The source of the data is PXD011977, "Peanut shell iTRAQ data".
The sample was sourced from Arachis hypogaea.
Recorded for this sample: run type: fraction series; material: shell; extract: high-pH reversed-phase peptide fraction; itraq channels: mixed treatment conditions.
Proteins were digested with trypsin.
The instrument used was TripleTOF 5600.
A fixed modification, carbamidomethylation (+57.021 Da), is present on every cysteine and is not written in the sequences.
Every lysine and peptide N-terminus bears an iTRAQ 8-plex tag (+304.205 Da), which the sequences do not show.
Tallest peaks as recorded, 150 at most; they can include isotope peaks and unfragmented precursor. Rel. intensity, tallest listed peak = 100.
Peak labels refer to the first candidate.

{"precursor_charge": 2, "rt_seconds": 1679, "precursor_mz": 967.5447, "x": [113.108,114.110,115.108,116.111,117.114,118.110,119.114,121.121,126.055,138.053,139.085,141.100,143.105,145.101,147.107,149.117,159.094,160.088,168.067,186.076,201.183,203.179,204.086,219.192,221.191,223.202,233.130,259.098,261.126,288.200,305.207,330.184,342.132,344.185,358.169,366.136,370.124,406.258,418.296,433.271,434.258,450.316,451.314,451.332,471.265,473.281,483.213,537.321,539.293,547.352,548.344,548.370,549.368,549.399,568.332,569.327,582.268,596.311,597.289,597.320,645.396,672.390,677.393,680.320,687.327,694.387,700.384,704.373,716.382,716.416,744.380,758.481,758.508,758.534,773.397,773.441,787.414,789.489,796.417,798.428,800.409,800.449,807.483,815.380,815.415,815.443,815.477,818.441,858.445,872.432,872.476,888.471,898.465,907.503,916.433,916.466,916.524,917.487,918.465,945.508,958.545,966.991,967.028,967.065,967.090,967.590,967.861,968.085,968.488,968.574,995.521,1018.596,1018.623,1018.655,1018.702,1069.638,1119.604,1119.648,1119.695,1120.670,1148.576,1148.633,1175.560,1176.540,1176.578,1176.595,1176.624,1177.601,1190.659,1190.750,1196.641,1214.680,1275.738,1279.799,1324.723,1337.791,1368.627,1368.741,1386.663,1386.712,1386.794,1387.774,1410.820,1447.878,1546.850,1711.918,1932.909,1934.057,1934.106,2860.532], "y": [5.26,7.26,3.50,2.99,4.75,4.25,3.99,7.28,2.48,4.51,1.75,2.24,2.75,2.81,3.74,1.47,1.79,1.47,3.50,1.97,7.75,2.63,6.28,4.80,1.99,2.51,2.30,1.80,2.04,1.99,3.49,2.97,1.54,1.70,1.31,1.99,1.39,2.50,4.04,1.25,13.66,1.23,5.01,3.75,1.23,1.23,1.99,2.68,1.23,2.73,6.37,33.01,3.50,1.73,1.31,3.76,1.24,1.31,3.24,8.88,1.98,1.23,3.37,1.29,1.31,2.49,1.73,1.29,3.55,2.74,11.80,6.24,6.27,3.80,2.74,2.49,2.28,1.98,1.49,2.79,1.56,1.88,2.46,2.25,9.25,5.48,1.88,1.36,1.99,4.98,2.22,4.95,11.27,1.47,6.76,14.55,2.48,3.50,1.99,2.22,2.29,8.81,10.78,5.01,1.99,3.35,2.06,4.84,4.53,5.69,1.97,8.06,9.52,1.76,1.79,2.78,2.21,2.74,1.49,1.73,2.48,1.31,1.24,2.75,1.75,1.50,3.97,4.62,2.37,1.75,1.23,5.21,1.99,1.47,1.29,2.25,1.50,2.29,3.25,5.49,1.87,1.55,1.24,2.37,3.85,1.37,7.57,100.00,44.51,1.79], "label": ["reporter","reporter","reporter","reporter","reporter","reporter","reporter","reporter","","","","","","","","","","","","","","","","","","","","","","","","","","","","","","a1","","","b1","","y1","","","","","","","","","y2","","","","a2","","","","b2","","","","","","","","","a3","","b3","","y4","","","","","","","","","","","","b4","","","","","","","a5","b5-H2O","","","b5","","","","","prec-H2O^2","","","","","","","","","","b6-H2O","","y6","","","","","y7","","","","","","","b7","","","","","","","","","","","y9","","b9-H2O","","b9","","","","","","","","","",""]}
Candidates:
#1 EYFATPYPLPK: 99%
Modifications: only the fixed ones; Precursor error: -3.2 ppm; Cleavages seen: 8 of 10; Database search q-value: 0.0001; Protein's organism: Arachis hypogaea; Observed mass: 1933.075 Da; Order taken from the database: P6-Y7, P8-L9